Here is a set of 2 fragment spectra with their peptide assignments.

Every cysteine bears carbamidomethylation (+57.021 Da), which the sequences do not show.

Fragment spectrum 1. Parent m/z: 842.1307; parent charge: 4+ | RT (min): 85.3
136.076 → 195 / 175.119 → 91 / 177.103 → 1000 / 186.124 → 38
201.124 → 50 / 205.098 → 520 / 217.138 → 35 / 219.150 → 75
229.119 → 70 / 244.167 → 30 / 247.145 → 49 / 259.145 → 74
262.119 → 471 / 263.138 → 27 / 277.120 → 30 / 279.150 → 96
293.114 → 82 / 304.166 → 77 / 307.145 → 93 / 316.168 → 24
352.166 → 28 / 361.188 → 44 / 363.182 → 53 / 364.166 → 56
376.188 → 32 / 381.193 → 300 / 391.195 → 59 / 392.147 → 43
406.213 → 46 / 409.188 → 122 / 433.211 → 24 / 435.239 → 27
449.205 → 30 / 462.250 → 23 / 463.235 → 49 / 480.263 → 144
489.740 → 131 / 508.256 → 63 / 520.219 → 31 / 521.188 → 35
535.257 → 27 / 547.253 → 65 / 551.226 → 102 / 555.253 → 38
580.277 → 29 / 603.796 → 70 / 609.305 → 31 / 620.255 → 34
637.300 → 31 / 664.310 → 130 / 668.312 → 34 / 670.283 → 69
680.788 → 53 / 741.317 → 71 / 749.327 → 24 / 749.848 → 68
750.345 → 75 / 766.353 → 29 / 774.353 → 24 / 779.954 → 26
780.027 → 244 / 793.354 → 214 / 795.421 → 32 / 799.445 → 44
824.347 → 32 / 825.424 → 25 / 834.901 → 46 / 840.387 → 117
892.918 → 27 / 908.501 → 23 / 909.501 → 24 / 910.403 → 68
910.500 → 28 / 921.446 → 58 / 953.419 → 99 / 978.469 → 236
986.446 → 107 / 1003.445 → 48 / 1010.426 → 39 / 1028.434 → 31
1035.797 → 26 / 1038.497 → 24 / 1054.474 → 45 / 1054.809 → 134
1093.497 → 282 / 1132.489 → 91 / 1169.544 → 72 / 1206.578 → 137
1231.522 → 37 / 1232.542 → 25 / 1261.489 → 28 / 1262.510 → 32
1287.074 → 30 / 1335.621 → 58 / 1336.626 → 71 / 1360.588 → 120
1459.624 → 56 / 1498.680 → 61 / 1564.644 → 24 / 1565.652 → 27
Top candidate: GFGFVEFEDPRDADDAVYELDGKELCSER
Assignment confidence: high
Order not fixed by the main ion series: G1-F2, F7-D9, P10-D15, A16-V17
Matched peaks:
177.10  a2
205.10  b2
262.12  b3
381.19  a4
1093.50  y9
780.03  y20+++
978.47  y8
793.35  y6
136.08  immonium Y
480.26  a5
1206.58  y10
1054.81  y27+++ isotope
489.74  y8++
664.31  y5
409.19  b4
986.45  y25+++
551.23  y4
953.42  y24+++
175.12  y1
293.11  internal-YE
304.17  y2
219.15  internal-FV-CO
750.35  y12++ isotope
1169.54  y20++
1336.63  y11 isotope
229.12  internal-VE
603.80  y10++
670.28  internal-PRDADD
910.40  y23+++
749.85  y12++
547.25  y9++
508.26  b5
1498.68  y12
391.20  y3
1335.62  y11
921.45  y7
201.12  internal-VE-CO
247.15  internal-FV
834.90  y14++
1054.47  y27+++
392.15  internal-FED
1010.43  b9-H2O
555.25  internal-PRDAD
186.12  internal-GK
521.19  internal-EFED
668.31  y11++
376.19  internal-FVE
637.30  b6
609.31  a6
1028.43  b9
449.21  internal-DAVY
1287.07  b23++
277.12  internal-EF
766.35  b7-H2O
352.17  internal-FGF
263.14  internal-VY
1565.65  b14-NH3
433.21  internal-GFVE

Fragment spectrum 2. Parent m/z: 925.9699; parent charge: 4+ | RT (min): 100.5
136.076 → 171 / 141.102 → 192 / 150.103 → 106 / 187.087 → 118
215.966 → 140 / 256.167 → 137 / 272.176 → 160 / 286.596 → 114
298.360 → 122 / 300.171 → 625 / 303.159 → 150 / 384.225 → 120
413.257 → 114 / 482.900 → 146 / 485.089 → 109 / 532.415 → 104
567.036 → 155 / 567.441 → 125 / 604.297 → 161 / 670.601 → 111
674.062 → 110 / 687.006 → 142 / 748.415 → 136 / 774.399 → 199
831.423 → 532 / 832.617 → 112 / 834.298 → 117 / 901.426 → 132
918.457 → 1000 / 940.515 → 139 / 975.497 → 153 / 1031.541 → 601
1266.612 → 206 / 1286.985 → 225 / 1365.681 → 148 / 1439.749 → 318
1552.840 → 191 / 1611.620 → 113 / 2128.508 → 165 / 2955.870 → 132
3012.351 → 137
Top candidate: AAIQTFQNTYQVLAVTFNDTSDQIISGGIDNDIK
Assignment confidence: fairly high
Order not fixed by the main ion series: A1-I3, T5-T9, Y10-Q11, L13-I24, G28-I29, D30-K34
Matched peaks:
918.46  y9
1031.54  y10
831.42  y8
1266.61  b11
774.40  y7
136.08  immonium Y
604.30  y5
975.50  b9
1365.68  b12
256.17  b3
901.43  y9-NH3
384.23  b4

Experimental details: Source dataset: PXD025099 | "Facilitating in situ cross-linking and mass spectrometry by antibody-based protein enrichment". The sample analysed here came from Homo sapiens. Proteins were subjected to digestion with trypsin. Recorded with HCD fragmentation (instrument: Q Exactive HF).